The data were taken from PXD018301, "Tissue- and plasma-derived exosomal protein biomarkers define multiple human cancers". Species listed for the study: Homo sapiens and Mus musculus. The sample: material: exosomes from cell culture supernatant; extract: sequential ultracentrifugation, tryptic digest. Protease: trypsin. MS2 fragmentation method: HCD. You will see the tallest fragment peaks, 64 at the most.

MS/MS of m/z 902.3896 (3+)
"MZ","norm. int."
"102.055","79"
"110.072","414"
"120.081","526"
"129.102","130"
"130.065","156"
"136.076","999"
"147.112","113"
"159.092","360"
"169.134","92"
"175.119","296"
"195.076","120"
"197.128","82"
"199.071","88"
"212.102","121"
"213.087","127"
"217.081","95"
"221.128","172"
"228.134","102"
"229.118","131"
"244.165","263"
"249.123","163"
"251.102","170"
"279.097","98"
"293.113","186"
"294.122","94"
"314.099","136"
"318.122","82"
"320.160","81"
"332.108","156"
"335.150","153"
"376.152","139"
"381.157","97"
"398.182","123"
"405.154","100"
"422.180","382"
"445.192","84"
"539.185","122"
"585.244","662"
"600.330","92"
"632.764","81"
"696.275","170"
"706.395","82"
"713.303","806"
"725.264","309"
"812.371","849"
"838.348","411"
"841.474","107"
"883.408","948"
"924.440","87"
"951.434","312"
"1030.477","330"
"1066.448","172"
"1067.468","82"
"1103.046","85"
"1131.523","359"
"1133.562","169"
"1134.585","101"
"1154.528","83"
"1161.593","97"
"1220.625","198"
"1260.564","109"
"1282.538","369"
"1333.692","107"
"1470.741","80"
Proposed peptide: GNDDHWIIDTDYDTFALQYSC[Carbamidomethyl]R
P(correct): 0.99
Modified residues: carbamidomethylation on C21 | Theoretical neutral mass: 2704.1500 Da | Precursor mass error: -1.1 ppm | Bonds covered: 12 of 21 | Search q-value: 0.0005 | Measured neutral mass: 2704.147 Da | Residues the ladder does not order: G1-H5, T10-D11, D13-L17
Fragment ions: 136.076: immonium Y; 713.303: y5; 585.244: y4; 120.081: immonium F; 110.072: immonium H; 838.348: b7; 422.180: y3; 1282.538: b11; 159.092: immonium W; 951.434: b8; 725.264: b6; 175.119: y1; 221.128: TF-CO internal; 1066.448: b9; 251.102: YS internal; 696.275: y5-NH3; 249.123: TF internal; 332.108: DTD internal; 335.150: y2; 314.099: DTD-H2O internal; 229.118: ID internal; 539.185: b5; 1260.564: y10; 405.154: y3-NH3; 279.097: DY internal; 217.081: DT internal; 199.071: DT-H2O internal; 445.192: IDTD internal; 318.122: y2-NH3; 632.764: b11-H2O 2+; 320.160: TFA internal